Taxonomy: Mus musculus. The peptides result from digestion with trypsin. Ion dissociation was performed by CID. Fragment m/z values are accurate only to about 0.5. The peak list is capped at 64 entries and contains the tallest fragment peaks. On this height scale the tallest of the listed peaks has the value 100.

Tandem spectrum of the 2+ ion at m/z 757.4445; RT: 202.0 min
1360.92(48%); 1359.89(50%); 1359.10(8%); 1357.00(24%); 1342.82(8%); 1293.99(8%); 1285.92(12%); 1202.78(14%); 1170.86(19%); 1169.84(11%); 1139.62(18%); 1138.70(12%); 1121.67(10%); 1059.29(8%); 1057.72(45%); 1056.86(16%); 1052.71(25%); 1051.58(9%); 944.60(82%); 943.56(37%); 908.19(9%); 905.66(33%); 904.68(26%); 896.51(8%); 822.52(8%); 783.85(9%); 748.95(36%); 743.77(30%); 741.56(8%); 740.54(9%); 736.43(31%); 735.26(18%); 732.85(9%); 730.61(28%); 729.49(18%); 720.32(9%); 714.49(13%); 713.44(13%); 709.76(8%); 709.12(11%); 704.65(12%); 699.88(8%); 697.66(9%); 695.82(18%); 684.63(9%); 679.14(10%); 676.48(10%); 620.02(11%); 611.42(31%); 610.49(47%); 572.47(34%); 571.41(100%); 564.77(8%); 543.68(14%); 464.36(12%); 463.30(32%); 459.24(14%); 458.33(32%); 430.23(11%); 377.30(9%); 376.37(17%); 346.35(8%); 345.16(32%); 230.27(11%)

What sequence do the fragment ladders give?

The precursor ion (m/z 757.4445, charge 2+) has a neutral mass of 1512.874 Da.

y ions: C-terminus first, starting mass water plus a proton (19.018):
y1 376.37: +357.35 = K(+229.16)
y2 463.30: +86.93 = S
y3 610.49: +147.19 = F
y5 943.56: +333.07 = maybe F + W, or M(+15.99) + W; order not shown
y7 1169.84: +226.28 = maybe E + P, or L/I + L/I; order not shown
From the last y ion to the intact peptide (MH+): 344.04 = D with the terminal +229.16

Reading from the N-terminal end, the b series starts at a proton (1.007):
b1 345.16: +344.15 = D with the terminal +229.16
b2 458.33: +113.17 = L/I
b3 571.41: +113.08 = L/I
b5 904.68: +333.27 = maybe F + W, or M(+15.99) + W; order not shown
b6 1051.58: +146.90 = F
b7 1138.70: +87.12 = S
The whole peptide (MH+ - H2O) lies 357.17 above the last b ion, matching K(+229.16)

Partial sequence: (tmt)-DLL{333.27}FSK(tmt). Any L could be I.

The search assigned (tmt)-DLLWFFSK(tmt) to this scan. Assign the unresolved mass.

333.27: WF, 333.148 by calculation
Its calculated mass is 1512.875 Da, and the precursor gives 1512.874.

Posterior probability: 0.99
Peak assignments:
376.37	y1
463.30	y2
610.49	y3
943.56	y5
1169.84	y7
345.16	b1
458.33	b2
571.41	b3
904.68	b5
1051.58	b6
1138.70	b7
430.23	a2
729.49	a4
464.36	y2 13C
572.47	b3 13C